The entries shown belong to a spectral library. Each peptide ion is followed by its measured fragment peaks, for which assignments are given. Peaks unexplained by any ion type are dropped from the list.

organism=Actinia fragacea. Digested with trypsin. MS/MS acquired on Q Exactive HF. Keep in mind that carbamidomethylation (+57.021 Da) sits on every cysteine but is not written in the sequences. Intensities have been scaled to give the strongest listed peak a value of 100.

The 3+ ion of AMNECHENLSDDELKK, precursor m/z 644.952
102.055;8% (Imm-E)
104.053;21% (Imm-M)
110.071;36% (Imm-H)
129.102;85% (y1-H2O)
130.086;15% (y1-NH3)
133.042;9% (Imm-C(cam))
147.112;33% (y1)
175.089;100% (a2)
203.084;22% (b2)
275.207;23% (y2)
517.331;8% (y4)
541.181;9% (NECH internal)
632.358;13% (y5)
664.325;12% (y11 2+)
744.341;25% (y12 2+)
747.383;14% (y6)
799.854;11% (y13-H2O 2+)
808.858;15% (y13 2+)
834.418;34% (y7)
857.372;22% (y14-NH3 2+)
865.882;49% (y14 2+)
947.500;9% (y8)
986.335;8% (b8)
1061.537;13% (y9)
Estimated confidence: very high, 99%

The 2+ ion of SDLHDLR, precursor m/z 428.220
110.071;50% (Imm-H)
112.087;4% (Imm-R-NH3)
158.092;6% (y1-NH3)
175.071;14% (a2)
175.119;32% (y1)
203.066;18% (b2)
251.150;9% (LH internal)
253.092;18% (HD internal)
270.647;78% (y4 2+)
288.202;100% (y2)
327.189;34% (y5 2+)
366.175;9% (DLH internal)
384.703;11% (y6 2+)
403.229;41% (y3)
523.260;4% (y4-NH3)
540.287;51% (y4)
568.234;10% (b5)
653.371;19% (y5)
768.397;6% (y6)
Estimated confidence: very high, 98%

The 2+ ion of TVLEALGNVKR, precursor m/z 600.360
102.055;6% (Imm-E)
173.128;100% (a2)
175.119;22% (y1)
185.165;5% (VL-CO internal)
201.086;2% (EA internal)
201.123;69% (b2)
213.159;3% (VL internal)
215.138;13% (LE-CO internal)
243.133;22% (LE internal)
296.196;2% (b3-H2O)
303.214;3% (y2)
314.171;15% (LEA internal)
314.206;12% (b3)
342.201;2% (VLE internal)
343.719;3% (y6 2+)
379.236;7% (y7 2+)
434.753;5% (y8-H2O 2+)
443.249;6% (b4)
443.758;7% (y8 2+)
496.275;4% (b5-H2O)
500.299;19% (y9 2+)
514.287;2% (b5)
516.323;4% (y4)
556.320;3% (y5-NH3)
573.345;53% (y5)
669.403;3% (y6-NH3)
686.428;37% (y6)
757.465;58% (y7)
868.499;4% (y8-H2O)
869.484;4% (y8-NH3)
886.508;55% (y8)
981.573;9% (y9-H2O)
999.591;75% (y9)
Estimated confidence: very high, 99%

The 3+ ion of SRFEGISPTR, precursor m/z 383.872
102.055;8% (Imm-E)
120.081;57% (Imm-F)
143.118;11% (GI-CO internal)
157.097;7% (SP-CO internal)
158.092;7% (y1-NH3)
171.112;6% (GI internal)
173.128;6% (IS-CO internal)
175.119;43% (y1)
185.092;5% (SP internal)
187.113;28% (y3 2+)
201.123;7% (IS internal)
221.623;9% (y4-H2O 2+)
227.113;12% (b2-NH3)
230.629;12% (y4 2+)
244.140;9% (b2)
258.144;5% (GIS internal)
276.167;16% (y2)
356.192;5% (y3-NH3)
373.218;77% (y3)
443.225;5% (y4-NH3)
460.250;88% (y4)
492.256;6% (a4)
520.250;20% (b4)
549.274;15% (a5)
577.271;100% (b5)
662.360;32% (a6)
690.355;21% (b6)
Estimated confidence: very high, 99%